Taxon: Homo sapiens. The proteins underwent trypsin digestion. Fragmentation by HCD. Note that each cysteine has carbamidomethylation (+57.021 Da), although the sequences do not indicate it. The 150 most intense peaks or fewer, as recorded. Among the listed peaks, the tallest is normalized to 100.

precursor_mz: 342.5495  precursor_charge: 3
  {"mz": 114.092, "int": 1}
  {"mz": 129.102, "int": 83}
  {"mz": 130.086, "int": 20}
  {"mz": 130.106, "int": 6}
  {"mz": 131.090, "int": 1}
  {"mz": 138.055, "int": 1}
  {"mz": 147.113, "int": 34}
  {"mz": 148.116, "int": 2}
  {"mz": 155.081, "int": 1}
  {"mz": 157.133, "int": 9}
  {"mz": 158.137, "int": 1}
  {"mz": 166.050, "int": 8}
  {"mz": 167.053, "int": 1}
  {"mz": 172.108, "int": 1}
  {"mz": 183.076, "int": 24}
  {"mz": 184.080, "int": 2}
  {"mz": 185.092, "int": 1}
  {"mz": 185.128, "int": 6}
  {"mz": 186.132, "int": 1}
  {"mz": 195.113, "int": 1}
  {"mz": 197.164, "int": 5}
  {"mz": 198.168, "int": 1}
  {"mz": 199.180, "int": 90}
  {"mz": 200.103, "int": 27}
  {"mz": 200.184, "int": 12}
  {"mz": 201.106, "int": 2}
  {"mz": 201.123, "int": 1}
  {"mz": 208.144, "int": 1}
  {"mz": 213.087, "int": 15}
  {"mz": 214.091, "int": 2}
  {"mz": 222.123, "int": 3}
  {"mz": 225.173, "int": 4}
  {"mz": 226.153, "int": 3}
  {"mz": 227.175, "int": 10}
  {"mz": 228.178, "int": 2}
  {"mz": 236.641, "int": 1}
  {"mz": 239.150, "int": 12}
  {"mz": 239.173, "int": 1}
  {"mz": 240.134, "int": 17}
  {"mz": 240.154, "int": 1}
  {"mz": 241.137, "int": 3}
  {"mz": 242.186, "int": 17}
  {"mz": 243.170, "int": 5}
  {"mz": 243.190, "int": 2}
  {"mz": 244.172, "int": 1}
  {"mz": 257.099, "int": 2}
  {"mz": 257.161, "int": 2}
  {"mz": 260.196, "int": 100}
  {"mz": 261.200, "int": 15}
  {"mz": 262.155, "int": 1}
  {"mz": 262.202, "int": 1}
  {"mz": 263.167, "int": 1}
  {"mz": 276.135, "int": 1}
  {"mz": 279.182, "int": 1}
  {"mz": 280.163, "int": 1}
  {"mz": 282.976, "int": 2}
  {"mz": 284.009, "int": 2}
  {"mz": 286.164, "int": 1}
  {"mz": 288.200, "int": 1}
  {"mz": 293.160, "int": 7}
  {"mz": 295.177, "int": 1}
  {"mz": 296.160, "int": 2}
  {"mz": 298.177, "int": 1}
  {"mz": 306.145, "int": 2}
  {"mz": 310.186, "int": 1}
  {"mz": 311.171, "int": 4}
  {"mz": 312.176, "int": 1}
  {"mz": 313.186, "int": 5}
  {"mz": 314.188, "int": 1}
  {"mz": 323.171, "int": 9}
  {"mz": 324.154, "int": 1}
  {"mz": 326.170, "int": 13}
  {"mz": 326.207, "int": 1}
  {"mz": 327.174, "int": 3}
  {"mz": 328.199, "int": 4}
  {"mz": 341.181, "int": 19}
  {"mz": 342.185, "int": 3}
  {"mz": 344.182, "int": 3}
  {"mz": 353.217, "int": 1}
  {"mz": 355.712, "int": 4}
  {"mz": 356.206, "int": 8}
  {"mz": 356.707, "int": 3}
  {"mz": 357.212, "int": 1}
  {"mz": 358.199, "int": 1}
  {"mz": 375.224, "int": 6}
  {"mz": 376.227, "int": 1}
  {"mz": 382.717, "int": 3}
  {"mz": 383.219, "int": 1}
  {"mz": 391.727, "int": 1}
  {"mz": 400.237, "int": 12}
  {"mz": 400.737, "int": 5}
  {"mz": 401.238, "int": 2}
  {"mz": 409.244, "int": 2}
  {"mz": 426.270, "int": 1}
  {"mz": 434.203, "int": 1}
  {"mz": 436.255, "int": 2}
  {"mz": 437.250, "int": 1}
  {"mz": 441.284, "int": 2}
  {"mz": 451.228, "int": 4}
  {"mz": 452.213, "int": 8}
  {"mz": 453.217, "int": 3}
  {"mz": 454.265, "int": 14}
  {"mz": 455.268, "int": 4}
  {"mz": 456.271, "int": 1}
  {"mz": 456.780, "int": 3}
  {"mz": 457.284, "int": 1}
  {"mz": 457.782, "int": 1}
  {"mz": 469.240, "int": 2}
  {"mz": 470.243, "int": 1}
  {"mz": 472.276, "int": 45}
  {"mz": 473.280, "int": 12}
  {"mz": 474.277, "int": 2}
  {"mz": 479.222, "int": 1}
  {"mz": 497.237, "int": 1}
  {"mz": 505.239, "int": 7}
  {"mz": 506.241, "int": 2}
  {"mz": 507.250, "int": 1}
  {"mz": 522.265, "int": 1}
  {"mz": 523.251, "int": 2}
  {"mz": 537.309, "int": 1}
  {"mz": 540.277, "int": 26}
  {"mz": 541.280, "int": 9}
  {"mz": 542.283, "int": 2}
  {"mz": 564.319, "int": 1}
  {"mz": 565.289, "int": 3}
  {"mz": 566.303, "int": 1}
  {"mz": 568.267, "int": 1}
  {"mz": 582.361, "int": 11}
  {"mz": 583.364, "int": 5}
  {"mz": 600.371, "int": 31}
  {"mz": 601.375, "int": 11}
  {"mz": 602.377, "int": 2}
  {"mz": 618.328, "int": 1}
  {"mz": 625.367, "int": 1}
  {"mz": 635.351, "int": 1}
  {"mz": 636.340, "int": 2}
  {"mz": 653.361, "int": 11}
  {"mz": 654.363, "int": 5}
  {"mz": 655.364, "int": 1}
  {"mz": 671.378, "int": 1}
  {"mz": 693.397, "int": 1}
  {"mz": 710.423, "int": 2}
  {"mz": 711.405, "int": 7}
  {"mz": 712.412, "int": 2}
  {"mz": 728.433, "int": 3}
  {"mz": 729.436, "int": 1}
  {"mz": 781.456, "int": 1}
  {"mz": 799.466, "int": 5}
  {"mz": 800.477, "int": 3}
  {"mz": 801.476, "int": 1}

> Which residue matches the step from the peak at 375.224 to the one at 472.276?
With a residue mass of 97.053, proline (P) matches the gap of 97.052.

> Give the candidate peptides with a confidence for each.
LIAQKPDLK
Reliability: almost certain

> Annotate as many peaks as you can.
mz,ion
147.113,y1
260.196,y2
375.224,y3
472.276,y4
236.641,y4^2+
600.371,y5
728.433,y6
799.466,y7
400.237,y7^2+
456.780,y8^2+
227.175,b2
426.270,b4
129.102,y1-H2O
130.086,y1-NH3
242.186,y2-H2O
243.170,y2-NH3
357.212,y3-H2O
358.199,y3-NH3
454.265,y4-H2O
582.361,y5-H2O
710.423,y6-H2O
711.405,y6-NH3
355.712,y6-H2O^2+
356.206,y6-NH3^2+
781.456,y7-H2O
391.727,y7-NH3^2+
409.244,b4-NH3
199.180,a2
157.133,internal IA-CO
172.108,internal AQ-CO
185.092,internal PD-CO
185.128,internal IA
200.103,internal AQ
213.087,internal PD
226.153,internal KP
257.161,internal QK
313.186,internal IAQ
326.170,internal PDL
328.199,internal AQK
341.181,internal KPD
441.284,internal IAQK
469.240,internal QKPD
130.106,y1-H2O 13C
131.090,y1-NH3 13C
148.116,y1 13C
158.137,internal IA-CO 13C
186.132,internal IA 13C
200.184,a2 13C
201.106,internal AQ 13C
214.091,internal PD 13C
228.178,b2 13C
243.190,y2-H2O 13C
244.172,y2-NH3 13C
261.200,y2 13C
262.202,y2 13C2
314.188,internal IAQ 13C
327.174,internal PDL 13C
342.185,internal KPD 13C
356.707,y6-NH3^2+ 13C
376.227,y3 13C
400.737,y7^2+ 13C
401.238,y7^2+ 13C2
455.268,y4-H2O 13C
456.271,y4-H2O 13C2
457.284,y8^2+ 13C
457.782,y8^2+ 13C2
470.243,internal QKPD 13C
473.280,y4 13C
583.364,y5-H2O 13C
601.375,y5 13C
602.377,y5 13C2
712.412,y6-NH3 13C
729.436,y6 13C
800.477,y7 13C
801.476,y7 13C2

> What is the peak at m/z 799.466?
The ion at m/z 799.466 is y7, corresponding to the last 7 residues (AQKPDLK), charge 1+.

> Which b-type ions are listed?
b2 and b4.